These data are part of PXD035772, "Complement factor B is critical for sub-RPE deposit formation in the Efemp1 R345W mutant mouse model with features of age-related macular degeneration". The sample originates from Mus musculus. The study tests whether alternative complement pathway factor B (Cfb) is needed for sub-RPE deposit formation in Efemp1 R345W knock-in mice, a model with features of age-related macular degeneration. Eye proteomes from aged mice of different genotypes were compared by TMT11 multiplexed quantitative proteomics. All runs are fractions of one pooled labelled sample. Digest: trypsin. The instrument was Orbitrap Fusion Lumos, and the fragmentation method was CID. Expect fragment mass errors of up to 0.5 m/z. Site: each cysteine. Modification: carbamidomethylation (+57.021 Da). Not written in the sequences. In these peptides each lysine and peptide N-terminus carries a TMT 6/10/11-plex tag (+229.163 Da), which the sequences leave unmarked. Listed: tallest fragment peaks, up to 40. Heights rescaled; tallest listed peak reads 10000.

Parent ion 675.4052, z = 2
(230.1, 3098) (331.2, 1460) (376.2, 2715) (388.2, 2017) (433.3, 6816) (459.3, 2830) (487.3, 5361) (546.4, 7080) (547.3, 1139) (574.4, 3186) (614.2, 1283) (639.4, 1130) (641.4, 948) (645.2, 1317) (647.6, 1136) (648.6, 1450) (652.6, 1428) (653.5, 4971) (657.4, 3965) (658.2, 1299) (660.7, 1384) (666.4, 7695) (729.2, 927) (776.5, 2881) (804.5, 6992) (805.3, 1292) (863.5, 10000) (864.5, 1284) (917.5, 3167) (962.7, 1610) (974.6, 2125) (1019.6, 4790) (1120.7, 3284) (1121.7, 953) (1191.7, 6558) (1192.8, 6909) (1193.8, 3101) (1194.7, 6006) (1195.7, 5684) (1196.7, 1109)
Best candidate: TGVSTEIGK
Chance of being right: 0.99
Alternatives: n/a
Modified residues: only the fixed ones
Molecular formula: C53[13C]8H106N12[15N]2O19
Share of listed intensity explained: 60%
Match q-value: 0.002
Precursor neutral mass: 1348.796 Da
Peptide ends: one end was not made by the enzyme
Residues whose order the peaks leave open: T5-E6
Peak identities: b1 (331.2), y1 (376.2), b2 (388.2), y2 (433.3), a3 (459.3), b3 (487.3), y3 (546.4), y3 isotope (547.3), b4 (574.4), b5-H2O (657.4), b5-H2O isotope (658.2), prec-H2O++ (666.4), y5 (776.5), b6 (804.5), b6 isotope (805.3), y6 (863.5), y6 isotope (864.5), b7 (917.5), y7 (962.7), b8 (974.6), y8 (1019.6)